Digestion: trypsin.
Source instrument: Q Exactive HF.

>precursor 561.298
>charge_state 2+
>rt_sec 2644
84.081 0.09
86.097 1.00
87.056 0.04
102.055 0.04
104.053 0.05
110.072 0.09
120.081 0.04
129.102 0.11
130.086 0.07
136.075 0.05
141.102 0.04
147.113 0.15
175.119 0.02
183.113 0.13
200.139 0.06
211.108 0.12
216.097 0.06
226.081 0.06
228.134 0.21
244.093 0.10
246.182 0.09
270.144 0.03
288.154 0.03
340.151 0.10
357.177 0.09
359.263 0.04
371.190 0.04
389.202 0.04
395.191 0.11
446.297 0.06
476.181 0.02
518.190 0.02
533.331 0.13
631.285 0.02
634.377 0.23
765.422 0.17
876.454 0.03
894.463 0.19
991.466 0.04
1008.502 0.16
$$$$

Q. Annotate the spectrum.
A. 84.081 (immonium K-NH3), 86.097 (immonium L/I), 87.056 (immonium N), 102.055 (immonium E), 104.053 (immonium M), 129.102 (y1-H2O), 130.086 (y1-NH3), 147.113 (y1), 200.139 (a2), 211.108 (b2-NH3), 216.097 (internal-NE-CO), 226.081 (internal-NE-H2O), 228.134 (b2), 244.093 (internal-NE), 246.182 (y2), 270.144 (internal-SSL-H2O), 288.154 (internal-SSL), 340.151 (b3-NH3), 357.177 (b3), 359.263 (y3), 389.202 (internal-TSSL), 446.297 (y4), 476.181 (internal-NEMT), 533.331 (y5), 634.377 (y6), 765.422 (y7), 876.454 (y8-H2O), 894.463 (y8), 1008.502 (y9)

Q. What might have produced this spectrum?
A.
  INEMTSSLVK, probability 0.99

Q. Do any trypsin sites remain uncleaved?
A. None.

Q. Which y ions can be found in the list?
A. y1, y2, y3, y4, y5, y6, y7, y8 and y9.

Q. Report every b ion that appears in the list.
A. b2 and b3.

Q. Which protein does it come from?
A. Apple domain-containing protein (DPMN_077592, A0A9D3YQX1), residues 29 to 38 (other genes whose proteins hold it: 1).